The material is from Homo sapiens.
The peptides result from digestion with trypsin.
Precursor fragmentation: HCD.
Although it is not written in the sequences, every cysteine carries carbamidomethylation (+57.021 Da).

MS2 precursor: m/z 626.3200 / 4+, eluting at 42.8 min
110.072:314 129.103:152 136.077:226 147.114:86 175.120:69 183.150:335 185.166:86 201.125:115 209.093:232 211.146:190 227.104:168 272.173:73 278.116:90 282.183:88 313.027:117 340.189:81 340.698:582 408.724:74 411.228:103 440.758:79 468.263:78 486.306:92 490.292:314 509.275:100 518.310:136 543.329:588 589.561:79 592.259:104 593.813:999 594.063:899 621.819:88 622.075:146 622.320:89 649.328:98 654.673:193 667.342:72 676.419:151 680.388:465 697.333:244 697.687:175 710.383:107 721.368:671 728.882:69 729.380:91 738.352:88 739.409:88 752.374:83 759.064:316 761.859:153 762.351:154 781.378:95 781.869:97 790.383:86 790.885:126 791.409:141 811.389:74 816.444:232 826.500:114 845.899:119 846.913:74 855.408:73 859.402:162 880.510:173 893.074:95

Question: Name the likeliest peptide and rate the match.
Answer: (+43.01)-SPLAEHRPDAYQDVSIHGTLPR
Estimated confidence: confident
Not ruled out: none in contention

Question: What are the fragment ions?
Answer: imm H at 110.072 | imm Y at 136.077 | y1 at 175.120 | int. PL-CO at 183.150 | int. SI at 201.125 | int. PL at 211.146 | y2 at 272.173 | int. PLA at 282.183 | y6²⁺ at 340.698 | int. PLAE at 411.228 | y8²⁺ at 440.758 | y4 at 486.306 | y9²⁺ at 490.292 | y5 at 543.329 | y21⁴⁺ at 593.813 | y21⁴⁺+i at 594.063 | prec-H2O⁴⁺ at 621.819 | prec-H2O⁴⁺+i at 622.075 | prec-H2O⁴⁺+2i at 622.320 | y17³⁺ at 654.673 | y6 at 680.388 | y18³⁺ at 697.687 | y19³⁺ at 721.368 | y13²⁺ at 728.882 | y13²⁺+i at 729.380 | y20³⁺ at 759.064 | b13²⁺ at 762.351 | y21³⁺ at 791.409 | b15²⁺ at 855.408 | y8 at 880.510